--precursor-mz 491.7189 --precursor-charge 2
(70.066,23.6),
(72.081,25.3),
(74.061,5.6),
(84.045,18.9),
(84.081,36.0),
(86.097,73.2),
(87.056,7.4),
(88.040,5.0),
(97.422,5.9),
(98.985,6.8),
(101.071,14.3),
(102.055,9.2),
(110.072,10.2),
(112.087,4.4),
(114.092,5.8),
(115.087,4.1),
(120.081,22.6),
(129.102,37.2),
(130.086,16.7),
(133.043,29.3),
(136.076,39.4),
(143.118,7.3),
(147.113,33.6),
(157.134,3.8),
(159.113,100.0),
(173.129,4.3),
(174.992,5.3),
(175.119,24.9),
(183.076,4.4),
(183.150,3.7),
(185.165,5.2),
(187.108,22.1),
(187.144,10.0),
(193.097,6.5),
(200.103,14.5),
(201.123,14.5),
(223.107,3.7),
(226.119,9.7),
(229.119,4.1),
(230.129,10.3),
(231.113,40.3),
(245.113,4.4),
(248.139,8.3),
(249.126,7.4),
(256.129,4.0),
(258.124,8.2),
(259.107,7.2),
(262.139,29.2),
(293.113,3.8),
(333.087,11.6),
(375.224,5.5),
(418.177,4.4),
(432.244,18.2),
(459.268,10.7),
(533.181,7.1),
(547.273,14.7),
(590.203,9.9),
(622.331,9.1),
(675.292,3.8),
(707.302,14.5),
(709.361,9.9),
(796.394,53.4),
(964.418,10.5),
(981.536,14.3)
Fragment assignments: 147.113 (y1), 262.139 (y2), 375.224 (y3), 432.244 (y4), 547.273 (y5), 707.302 (y6), 129.102 (y1-H2O), 130.086 (y1-NH3), 245.113 (y2-NH3), 258.124 (b2-H2O), 259.107 (b2-NH3), 533.181 (b4-H2O), 590.203 (b5-H2O), 101.071 (a1), 248.139 (a2), 333.087 (C[Carbamidomethyl]DG internal), 84.045 (imm. Q-NH3), 84.081 (imm. K-NH3), 86.097 (imm. L/I), 88.040 (imm. D), 120.081 (imm. F), 133.043 (imm. C(cam))
Peptide: QFC[Carbamidomethyl]DGIDK
How sure: 0.99
Could also be: none
PTMs: carbamidomethylation on C3
Precursor error: +0.7 ppm
Explained intensity: 43%
Bonds covered: 6 of 7
Taxon: Mus musculus

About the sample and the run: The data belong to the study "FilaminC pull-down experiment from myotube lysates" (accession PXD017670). Species listed for the study: Homo sapiens and Mus musculus. Conditions of this sample: strain: C2 myotubes; material: myotube lysate pull-down eluate (gel band). The protease used was trypsin. MS/MS acquired on Q Exactive. Where isotope peaks gave a fragment's charge, it was converted to its singly charged m/z.